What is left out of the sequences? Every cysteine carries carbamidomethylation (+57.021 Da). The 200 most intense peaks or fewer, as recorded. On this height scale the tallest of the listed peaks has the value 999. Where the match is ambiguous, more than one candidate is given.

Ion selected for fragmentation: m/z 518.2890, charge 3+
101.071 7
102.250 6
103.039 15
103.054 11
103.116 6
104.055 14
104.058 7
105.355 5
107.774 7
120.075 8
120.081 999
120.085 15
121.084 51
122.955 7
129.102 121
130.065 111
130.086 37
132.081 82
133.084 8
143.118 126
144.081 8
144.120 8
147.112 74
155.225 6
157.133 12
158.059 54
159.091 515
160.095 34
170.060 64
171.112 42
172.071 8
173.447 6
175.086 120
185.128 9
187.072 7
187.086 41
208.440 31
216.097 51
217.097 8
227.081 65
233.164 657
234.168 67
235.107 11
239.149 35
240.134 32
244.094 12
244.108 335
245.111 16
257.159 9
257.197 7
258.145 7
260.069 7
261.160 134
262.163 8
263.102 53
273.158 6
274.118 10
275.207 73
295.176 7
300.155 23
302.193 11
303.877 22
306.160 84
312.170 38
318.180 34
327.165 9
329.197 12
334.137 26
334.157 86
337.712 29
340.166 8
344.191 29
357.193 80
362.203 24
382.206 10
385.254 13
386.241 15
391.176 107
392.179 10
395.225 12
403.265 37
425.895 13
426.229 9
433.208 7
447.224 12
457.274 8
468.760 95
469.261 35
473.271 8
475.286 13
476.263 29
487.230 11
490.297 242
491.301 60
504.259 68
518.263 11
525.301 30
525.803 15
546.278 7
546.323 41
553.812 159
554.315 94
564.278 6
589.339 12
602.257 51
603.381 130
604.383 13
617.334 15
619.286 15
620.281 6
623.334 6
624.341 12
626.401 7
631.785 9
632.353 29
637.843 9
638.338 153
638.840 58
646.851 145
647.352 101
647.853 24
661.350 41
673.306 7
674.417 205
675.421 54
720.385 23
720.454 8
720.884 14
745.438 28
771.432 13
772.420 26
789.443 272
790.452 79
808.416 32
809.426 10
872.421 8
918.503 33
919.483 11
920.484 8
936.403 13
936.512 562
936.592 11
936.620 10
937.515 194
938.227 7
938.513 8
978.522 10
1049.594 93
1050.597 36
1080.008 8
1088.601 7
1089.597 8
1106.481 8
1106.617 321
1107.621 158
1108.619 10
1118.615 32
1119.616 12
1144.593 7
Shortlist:
1) LFWGIFDALSQKK, probability 99%
PTMs: none
Formula: C76H113N17O18
Theoretical neutral mass: 1551.8449 Da
Explained intensity: 82%
Taxon: Homo sapiens
Measured neutral mass: 1551.845 Da
Fragment assignments: {"147.112": "y1", "275.207": "y2", "403.265": "y3", "490.297": "y4", "603.381": "y5", "302.193": "y5++", "674.417": "y6", "337.712": "y6++", "789.443": "y7", "395.225": "y7++", "936.512": "y8", "468.760": "y8++", "1049.594": "y9", "525.301": "y9++", "1106.617": "y10", "553.812": "y10++", "646.851": "y11++", "720.385": "y12++", "261.160": "b2", "504.259": "b4", "129.102": "y1-H2O", "130.086": "y1-NH3", "257.197": "y2-H2O", "385.254": "y3-H2O", "386.241": "y3-NH3", "473.271": "y4-NH3", "329.197": "y6-NH3++", "771.432": "y7-H2O", "772.420": "y7-NH3", "918.503": "y8-H2O", "919.483": "y8-NH3", "1088.601": "y10-H2O", "1089.597": "y10-NH3", "637.843": "y11-H2O++", "638.338": "y11-NH3++", "233.164": "a2", "476.263": "a4", "143.118": "GI-CO internal", "157.133": "AL-CO internal", "171.112": "GI internal", "185.128": "AL internal", "187.072": "DA internal", "216.097": "SQ internal", "235.107": "FD-CO internal", "244.108": "WG internal", "257.159": "QK internal", "263.102": "FD internal", "300.155": "DAL internal", "318.180": "GIF internal", "334.137": "FDA internal", "344.191": "SQK internal", "357.193": "WGI internal", "391.176": "FWG internal", "433.208": "GIFD internal", "447.224": "IFDA internal", "457.274": "LSQK internal", "101.071": "imm. Q", "120.081": "imm. F", "159.091": "imm. W", "121.084": "imm. F M+1", "144.120": "GI-CO internal M+1", "160.095": "imm. W M+1", "234.168": "a2 M+1", "245.111": "WG internal M+1", "262.163": "b2 M+1", "392.179": "FWG internal M+1", "469.261": "y8++ M+1", "491.301": "y4 M+1", "525.803": "y9++ M+1", "554.315": "y10++ M+1", "604.383": "y5 M+1", "638.840": "y11-NH3++ M+1", "647.352": "y11++ M+1", "647.853": "y11++ M+2", "675.421": "y6 M+1", "720.884": "y12++ M+1", "790.452": "y7 M+1", "920.484": "y8-NH3 M+1", "937.515": "y8 M+1", "938.513": "y8 M+2", "1050.597": "y9 M+1", "1107.621": "y10 M+1", "1108.619": "y10 M+2"}

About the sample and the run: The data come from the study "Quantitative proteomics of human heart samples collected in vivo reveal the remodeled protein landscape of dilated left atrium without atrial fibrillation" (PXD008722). The sample was taken from Homo sapiens. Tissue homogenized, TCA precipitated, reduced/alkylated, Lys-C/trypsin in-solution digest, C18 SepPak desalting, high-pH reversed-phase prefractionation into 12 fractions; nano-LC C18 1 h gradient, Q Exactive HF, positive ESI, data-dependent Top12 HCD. The enzyme used for digestion was trypsin. Fragmentation used: HCD.